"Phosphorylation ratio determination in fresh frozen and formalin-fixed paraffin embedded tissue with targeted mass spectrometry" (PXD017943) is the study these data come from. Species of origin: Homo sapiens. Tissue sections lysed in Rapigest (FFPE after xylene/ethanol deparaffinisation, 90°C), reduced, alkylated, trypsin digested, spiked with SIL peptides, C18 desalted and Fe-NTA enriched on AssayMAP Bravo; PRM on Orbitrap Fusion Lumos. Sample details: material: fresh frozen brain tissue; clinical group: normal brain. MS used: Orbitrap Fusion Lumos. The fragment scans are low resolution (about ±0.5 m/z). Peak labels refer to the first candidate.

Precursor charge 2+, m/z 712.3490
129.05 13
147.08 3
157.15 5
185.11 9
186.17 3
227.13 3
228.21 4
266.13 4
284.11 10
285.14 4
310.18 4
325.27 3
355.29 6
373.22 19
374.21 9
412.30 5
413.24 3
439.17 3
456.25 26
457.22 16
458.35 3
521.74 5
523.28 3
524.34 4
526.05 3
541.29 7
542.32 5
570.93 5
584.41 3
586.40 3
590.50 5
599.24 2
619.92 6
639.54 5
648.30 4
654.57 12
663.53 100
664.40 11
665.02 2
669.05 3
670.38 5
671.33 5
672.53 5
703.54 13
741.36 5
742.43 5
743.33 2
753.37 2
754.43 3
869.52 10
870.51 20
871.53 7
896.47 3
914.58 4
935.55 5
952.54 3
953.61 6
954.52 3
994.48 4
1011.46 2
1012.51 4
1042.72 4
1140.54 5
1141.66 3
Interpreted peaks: y1 (147.08) | y3 (373.22) | y6 (753.37) | y8 (1011.46) | b2 (185.11) | b3 (284.11) | b4 (412.30) | b5 (541.29) | b6 (670.38) | b7 (741.36) | b8 (869.52) | y1-H2O (129.05) | y3-H2O (355.29) | y4-H3PO4 (456.25) | y5-H3PO4 (584.41) | y8-NH3 (994.48) | y10-H3PO4 (1140.54) | b3-H2O (266.13) | b5-H2O (523.28) | b5-NH3 (524.34) | b9-H3PO4 (952.54) | a2 (157.15) | y10-H3PO4 13C (1141.66)
Call: SPVKEEAKT(ph)PEK selected as M+1 (prob. 0.90); else QPFS(ph)VLVAEPEK (prob. 0.05)
Mods: phosphorylation on T9
Calculated monoisotopic mass: 1421.6803 Da
Explained intensity: 33%
Bonds covered: 9 of 11
Neutral mass: 1422.683 Da (M+1 peak)
Order not shown by the fragments: S1-P2, P10-E11